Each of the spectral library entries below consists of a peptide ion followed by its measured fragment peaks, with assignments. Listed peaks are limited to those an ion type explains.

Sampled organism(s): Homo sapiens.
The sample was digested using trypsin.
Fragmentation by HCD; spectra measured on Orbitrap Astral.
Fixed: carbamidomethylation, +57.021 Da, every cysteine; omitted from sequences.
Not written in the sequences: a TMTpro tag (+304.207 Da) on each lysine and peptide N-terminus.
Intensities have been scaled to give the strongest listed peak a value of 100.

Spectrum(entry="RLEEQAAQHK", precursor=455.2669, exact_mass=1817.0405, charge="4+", peak_list=[(110.071, 100.0, "imm H"), (294.693, 46.2, "y2²⁺"), (305.213, 13.1, "whole tag"), (350.210, 10.7, "y3-NH3²⁺"), (416.747, 10.6, "b4²⁺"), (450.765, 9.9, "precursor-H2O⁴⁺"), (451.009, 26.2, "precursor-NH3⁴⁺"), (451.320, 83.4, "y1"), (480.773, 69.5, "b5²⁺"), (516.292, 26.9, "b6²⁺"), (549.303, 14.9, "y7-H2O²⁺"), (551.809, 53.4, "b7²⁺"), (588.379, 39.3, "y2"), (615.840, 56.9, "b8²⁺"), (679.382, 11.7, "y9²⁺"), (1102.617, 20.5, "b7")])
Conf.: 99%

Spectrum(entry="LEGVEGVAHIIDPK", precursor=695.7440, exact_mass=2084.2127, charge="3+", peak_list=[(110.071, 72.8, "imm H"), (181.108, 6.3, "int(AH-CO)"), (209.103, 6.6, "int(AH)"), (223.155, 7.1, "int(HI-CO)"), (251.150, 6.2, "int(HI)"), (305.213, 6.1, "whole tag"), (322.187, 3.9, "int(AHI)"), (418.298, 6.8, "b1"), (451.319, 13.1, "y1"), (479.261, 3.4, "int(HIID)"), (547.345, 11.6, "b2"), (548.372, 100.0, "y2"), (598.832, 18.5, "b9²⁺"), (604.362, 9.3, "b3"), (655.375, 3.6, "b10²⁺"), (663.399, 14.2, "y3"), (675.436, 2.8, "a4"), (703.430, 12.6, "b4"), (769.429, 5.1, "b12²⁺"), (769.943, 2.7, "y12²⁺"), (776.483, 15.2, "y4"), (832.474, 9.7, "b5"), (889.495, 37.6, "b6"), (960.569, 5.3, "a7"), (988.562, 23.9, "b7"), (1059.599, 47.7, "b8")])
Conf.: 99%